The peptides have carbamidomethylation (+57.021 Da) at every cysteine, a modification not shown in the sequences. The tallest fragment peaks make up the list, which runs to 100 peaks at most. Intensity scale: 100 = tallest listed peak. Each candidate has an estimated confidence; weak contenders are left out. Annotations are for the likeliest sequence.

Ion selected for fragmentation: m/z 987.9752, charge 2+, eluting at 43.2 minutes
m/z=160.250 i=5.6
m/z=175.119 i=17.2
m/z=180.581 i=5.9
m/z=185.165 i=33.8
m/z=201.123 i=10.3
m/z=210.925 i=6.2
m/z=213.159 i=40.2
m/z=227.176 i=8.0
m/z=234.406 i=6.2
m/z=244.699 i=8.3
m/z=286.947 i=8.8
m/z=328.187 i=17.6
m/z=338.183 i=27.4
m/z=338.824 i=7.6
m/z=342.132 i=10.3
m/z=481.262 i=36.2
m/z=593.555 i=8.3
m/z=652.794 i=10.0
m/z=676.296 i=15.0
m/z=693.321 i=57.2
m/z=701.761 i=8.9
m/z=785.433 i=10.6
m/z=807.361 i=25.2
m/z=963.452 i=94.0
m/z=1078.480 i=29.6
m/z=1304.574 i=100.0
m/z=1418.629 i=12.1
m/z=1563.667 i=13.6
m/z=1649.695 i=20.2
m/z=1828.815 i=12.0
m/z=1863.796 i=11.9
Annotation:
- y1+ +R, 175.119
- y2+ +Y, 338.183
- y5+ +PEE, 693.321
- y6+ +N, 807.361
- y8+ +GV, 963.452
- y9+ +D, 1078.480
- y11+ +PE, 1304.574
- y11++, 652.794
- y12+ +N, 1418.629
- y15+ +SGS, 1649.695
- b2+ +VL, 213.159
- y5-NH3+, 676.296
- a2+, 185.165
- IS internal, 201.123
- LI internal, 227.176
- PED internal, 342.132
Candidates:
* VLISGSNPEDGVNPEEYR [99%]
Molecular formula: C84H131N23O32
Calculated mass: 1973.9330 Da
Precursor mass error: +1.4 ppm
Explained intensity: 75%
Source protein: Fungistatic metabolite (MMYC01_207431, A0A175VW48)
Neutral mass: 1973.936 Da
Residues whose order the peaks leave open: V1-L2, S4-S6, P8-E9, G11-V12, P14-E16

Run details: Organism of origin: Madurella mycetomatis. Sample conditions: strain: MM55; material: mycelia; treatment: iron limitation; time: 7 days; medium: iron-deplete yeast nitrogen base with glucose and glutamine, pH 6.5; extract: SDS lysate, FASP tryptic digest. Peptides were generated by digestion with trypsin. Fragment spectra were generated by HCD and measured on Q Exactive.